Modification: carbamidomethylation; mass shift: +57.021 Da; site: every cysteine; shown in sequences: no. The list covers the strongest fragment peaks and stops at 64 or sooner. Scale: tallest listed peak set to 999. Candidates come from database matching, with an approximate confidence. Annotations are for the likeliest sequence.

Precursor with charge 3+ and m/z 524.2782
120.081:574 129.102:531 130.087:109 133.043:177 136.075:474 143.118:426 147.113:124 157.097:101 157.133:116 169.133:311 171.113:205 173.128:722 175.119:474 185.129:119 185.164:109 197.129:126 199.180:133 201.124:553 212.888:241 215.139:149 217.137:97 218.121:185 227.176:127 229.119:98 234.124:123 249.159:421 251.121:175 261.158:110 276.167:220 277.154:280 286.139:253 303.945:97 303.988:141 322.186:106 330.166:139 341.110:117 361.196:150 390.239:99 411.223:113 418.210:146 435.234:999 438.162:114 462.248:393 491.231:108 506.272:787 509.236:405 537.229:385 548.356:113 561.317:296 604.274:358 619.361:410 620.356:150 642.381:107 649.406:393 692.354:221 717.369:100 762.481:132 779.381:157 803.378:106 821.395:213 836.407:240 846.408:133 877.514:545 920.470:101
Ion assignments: 133.043 -> Imm-C(cam), 136.075 -> Imm-Y, 175.119 -> y1+, 218.121 -> y3++, 249.159 -> a2+, 277.154 -> b2+, 390.239 -> b3+, 418.210 -> y3-NH3+, 435.234 -> y3+, 506.272 -> y4+, 619.361 -> y5+, 779.381 -> y6+, 836.407 -> y7+
Best match: LYIMTLGCLAPYR (0.99)
Mods: only the fixed ones | Molecular formula: C72H115N17O18S2 | Monoisotopic mass: 1569.8047 Da | Precursor mass error: +5.1 ppm | Matched intensity: 30% | Bonds covered: 8 of 12 | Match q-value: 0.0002 | Source protein: N-alpha-acetyltransferase 50 (NAA50, Q9GZZ1) | Location: 72-84 | Observed mass: 1569.813 Da

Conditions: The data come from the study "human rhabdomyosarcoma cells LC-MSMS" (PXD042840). The sample material stems from Homo sapiens. The enzyme used for digestion was trypsin. Instrument: Q Exactive HF, HCD.